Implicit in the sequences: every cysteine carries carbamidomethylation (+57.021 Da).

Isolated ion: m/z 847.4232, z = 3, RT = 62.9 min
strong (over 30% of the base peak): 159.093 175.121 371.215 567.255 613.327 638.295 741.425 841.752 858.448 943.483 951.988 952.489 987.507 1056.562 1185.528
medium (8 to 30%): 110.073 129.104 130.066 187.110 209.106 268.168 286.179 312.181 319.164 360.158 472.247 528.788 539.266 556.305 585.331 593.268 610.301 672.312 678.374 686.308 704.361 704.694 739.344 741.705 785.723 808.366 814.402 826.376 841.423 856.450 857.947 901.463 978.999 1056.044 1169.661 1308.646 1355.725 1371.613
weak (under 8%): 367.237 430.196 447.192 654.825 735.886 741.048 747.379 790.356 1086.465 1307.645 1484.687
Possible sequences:
- VSDQHATSPFDWLLSDKGPFHR: 99%
Modified residues: none | Molecular formula: C115H166N32O34 | Theoretical neutral mass: 2539.2244 Da | Precursor mass error: +9.2 ppm | Source protein: BMP/retinoic acid-inducible neural-specific protein 3 (BRINP3, Q76B58) | Measured neutral mass: 2539.248 Da
Marked peaks: imm(H) 110.07, imm(W) 159.09, y1 175.12, b2 187.11, HA internal 209.11, y2 312.18, PFD internal 360.16, y6++ 371.22, b4 430.20, SPFD internal 447.19, y8++ 472.25, y9++ 528.79, a5 539.27, y4 556.31, b5 567.26, y10++ 585.33, b11++ 593.27, a6 610.30, y5 613.33, b6 638.30, y11++ 678.37, b12++ 686.31, y12++ 735.89, b7 739.34, y6 741.43, b8-H2O 808.37, y21+++ 814.40, b8 826.38, precursor-H2O+++ 841.42, precursor-NH3+++ 841.75, y7 856.45, y14++ 857.95, y14++ isotope 858.45, y15++ 901.46, y8 943.48, y16++ 951.99, y16++ isotope 952.49, y17-NH3++ 979.00, y17++ 987.51, y18++ 1056.04, y9 1056.56, y10 1169.66, b11 1185.53, y11 1355.73, b12 1371.61, b13 1484.69

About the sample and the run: The sample analysed here came from Homo sapiens. For these spectra the fragmentation method was HCD.